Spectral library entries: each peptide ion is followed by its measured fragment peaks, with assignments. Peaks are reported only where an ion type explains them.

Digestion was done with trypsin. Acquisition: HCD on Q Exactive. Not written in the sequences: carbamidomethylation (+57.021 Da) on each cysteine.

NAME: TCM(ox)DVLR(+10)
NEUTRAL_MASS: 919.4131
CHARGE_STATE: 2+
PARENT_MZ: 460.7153
mz	relative abundance	Ion
133.04	20	C(cam) immonium
185.13	100	y1
234.09	15	a2
262.09	32	b2
298.21	65	y2
378.19	21	y6-CH4SO²⁺
397.28	40	y3
401.18	19	y6-H2O²⁺
410.19	28	y6²⁺
512.31	69	y4
595.35	91	y5-CH4SO
659.34	54	y5
755.37	16	y6-CH4SO
819.37	12	y6
Assignment confidence: high

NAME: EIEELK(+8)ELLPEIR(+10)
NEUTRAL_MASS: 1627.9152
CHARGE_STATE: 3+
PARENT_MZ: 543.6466
mz	relative abundance	Ion
102.06	21	a1
185.13	26	y1
215.14	50	a2
225.12	5	b2-H2O
227.10	7	int PE
241.08	4	int EE-H2O
243.13	7	b2
259.09	13	int EE
262.66	36	y4²⁺
298.21	53	y2
427.25	14	y3
483.21	17	b4-H2O
524.31	100	y4
564.86	4	y9²⁺
637.39	15	y5
861.44	27	b7-H2O
Assignment confidence: high

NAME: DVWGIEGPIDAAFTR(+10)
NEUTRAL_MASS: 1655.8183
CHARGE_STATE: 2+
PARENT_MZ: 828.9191
mz	relative abundance	Ion
120.08	42	F immonium
159.09	100	W immonium
185.13	35	y1
187.11	28	a2
215.10	11	b2
244.11	39	int WG
458.21	79	b4
575.32	17	y5
690.34	10	y6
900.47	35	y8
957.50	81	y9
1068.53	11	y10-H2O
1086.55	61	y10
1199.61	15	y11
1256.64	39	y12
Assignment confidence: high